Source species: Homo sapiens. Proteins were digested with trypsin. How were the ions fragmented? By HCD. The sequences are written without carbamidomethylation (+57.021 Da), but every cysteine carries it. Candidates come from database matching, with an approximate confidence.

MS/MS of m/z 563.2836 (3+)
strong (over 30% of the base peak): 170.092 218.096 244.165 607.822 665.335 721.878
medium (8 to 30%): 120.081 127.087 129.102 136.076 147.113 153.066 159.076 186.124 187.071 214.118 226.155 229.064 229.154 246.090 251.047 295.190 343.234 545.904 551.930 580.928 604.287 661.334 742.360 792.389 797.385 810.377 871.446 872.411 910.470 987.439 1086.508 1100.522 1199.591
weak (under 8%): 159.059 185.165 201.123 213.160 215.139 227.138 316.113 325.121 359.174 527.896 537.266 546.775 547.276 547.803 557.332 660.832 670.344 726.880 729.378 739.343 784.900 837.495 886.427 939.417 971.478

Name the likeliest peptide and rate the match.
NMLDTRVEGDVDVPK, 99%

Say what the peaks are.
y1: 147.113
y2: 244.165
y3: 343.234
y5: 557.332
y7: 729.378
y11++: 607.822
y12++: 665.335
y13++: 721.878
b2: 246.090
b3: 359.174
y1-H2O: 129.102
y2-H2O: 226.155
y2-NH3: 227.138
b2-NH3: 229.064
a2: 218.096

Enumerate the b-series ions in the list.
b2 and b3.

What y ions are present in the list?
y1, y2, y3, y5, y7, y11, y12 and y13.